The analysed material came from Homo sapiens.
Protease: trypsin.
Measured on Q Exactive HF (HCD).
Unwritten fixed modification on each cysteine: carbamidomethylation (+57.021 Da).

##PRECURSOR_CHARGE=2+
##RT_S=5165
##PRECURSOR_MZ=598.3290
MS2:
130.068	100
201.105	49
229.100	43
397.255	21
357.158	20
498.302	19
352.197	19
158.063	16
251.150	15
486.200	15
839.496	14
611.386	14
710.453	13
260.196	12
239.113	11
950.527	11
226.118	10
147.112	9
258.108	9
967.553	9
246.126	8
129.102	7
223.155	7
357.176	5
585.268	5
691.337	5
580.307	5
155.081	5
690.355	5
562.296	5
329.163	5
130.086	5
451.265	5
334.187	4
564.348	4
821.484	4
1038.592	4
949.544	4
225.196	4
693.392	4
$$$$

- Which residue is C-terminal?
  Lysine (K)

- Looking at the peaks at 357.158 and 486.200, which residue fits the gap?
  The observed gap, 129.042, agrees with the residue mass of glutamate (E), 129.043.

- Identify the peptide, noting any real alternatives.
  (+26.02)-MAQEVLTHLK (prob. 90%)

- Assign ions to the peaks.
  129.102 (y(1)-H2O+), 130.068 (a(1)+), 130.086 (y(1)-NH3+), 147.112 (y(1)+), 158.063 (b(1)+), 201.105 (a(2)+), 223.155 (HL-CO internal), 229.100 (b(2)+), 239.113 (TH internal), 251.150 (HL internal), 258.108 (QE internal), 260.196 (y(2)+), 329.163 (a(3)+), 334.187 (LTH-H2O internal), 352.197 (LTH internal), 357.158 (b(3)+), 357.176 (QEV internal), 397.255 (y(3)+), 451.265 (VLTH internal), 486.200 (b(4)+), 498.302 (y(4)+), 585.268 (b(5)+), 611.386 (y(5)+), 710.453 (y(6)+), 821.484 (y(7)-H2O+), 839.496 (y(7)+), 949.544 (y(8)-H2O+), 950.527 (y(8)-NH3+), 967.553 (y(8)+), 1038.592 (y(9)+)

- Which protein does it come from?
  Exportin-1 (XPO1, O14980), residues 45 to 54.